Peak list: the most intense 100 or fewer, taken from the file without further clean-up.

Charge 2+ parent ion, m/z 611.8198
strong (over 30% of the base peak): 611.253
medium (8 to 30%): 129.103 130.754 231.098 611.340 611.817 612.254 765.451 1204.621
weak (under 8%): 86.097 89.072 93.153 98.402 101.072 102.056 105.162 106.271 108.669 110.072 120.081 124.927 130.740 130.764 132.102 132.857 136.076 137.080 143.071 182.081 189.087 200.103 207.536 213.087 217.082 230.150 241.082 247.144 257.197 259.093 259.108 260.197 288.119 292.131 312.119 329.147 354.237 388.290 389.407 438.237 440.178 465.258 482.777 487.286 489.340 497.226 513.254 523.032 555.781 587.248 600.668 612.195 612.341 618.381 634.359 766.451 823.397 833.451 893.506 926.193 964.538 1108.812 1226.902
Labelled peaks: 132.102 y1 | 260.197 y2 | 388.290 y3 | 489.340 y4 | 618.381 y5 | 765.451 y6 | 893.506 y7 | 964.538 y8 | 482.777 y8(2+) | 259.093 b2 | 241.082 b2-18 | 312.119 b3-18 | 440.178 b4-18 | 587.248 b5-18 | 102.056 a1 | 231.098 a2 | 611.817 p(2+) | 329.147 EAQ internal | 487.286 ETKK internal | 86.097 imm L/I | 101.072 imm Q | 120.081 imm F | 766.451 y6 iso1
Peptide: EEAQFETKKL (near certain, 99%)
Mods: none
Explained intensity: 27%
Bond coverage: 8 of 9
Precursor neutral mass: 1221.625 Da
Stretches of unproven order: none

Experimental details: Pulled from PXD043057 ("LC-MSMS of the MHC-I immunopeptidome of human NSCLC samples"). The origin of the sample is Homo sapiens. Sample details: material: lung tumor tissue; clinical group: non-small cell lung carcinoma; extract: MHC class I immunoprecipitation (W6/32), eluted peptides. Protease: none. Instrument used: orbitrap.